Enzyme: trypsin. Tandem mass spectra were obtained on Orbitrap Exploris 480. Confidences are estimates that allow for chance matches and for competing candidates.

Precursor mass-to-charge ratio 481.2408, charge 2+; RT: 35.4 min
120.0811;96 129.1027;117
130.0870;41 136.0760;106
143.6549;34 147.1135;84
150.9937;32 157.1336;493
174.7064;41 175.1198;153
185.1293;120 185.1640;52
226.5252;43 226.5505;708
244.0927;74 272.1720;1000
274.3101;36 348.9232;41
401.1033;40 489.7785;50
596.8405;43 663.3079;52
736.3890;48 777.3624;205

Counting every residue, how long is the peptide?
It contains 8 residues.

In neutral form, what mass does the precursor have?
M = (m/z − 1.00728) × 2 = 960.467 Da.

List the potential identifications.
ALNEFDPR [98%]

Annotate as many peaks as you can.
| m/z | ion |
|---|---|
| 120.0811 | imm F |
| 157.1336 | a2 |
| 175.1198 | y1 |
| 185.1293 | b2 |
| 244.0927 | internal-NE |
| 272.1720 | y2 |
| 663.3079 | y5 |
| 777.3624 | y6 |

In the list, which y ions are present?
y1, y2, y5 and y6.

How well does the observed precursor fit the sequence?
Theoretical m/z = 481.2405, thus error = +0.6 ppm.

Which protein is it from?
Eukaryotic translation initiation factor 3 subunit D (DAEQUDRAFT_724094, A0A165S5N4, Daedalea quercina), residues 433 to 440; the same sequence is also encoded elsewhere (other genes: 1).

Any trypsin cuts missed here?
It has none.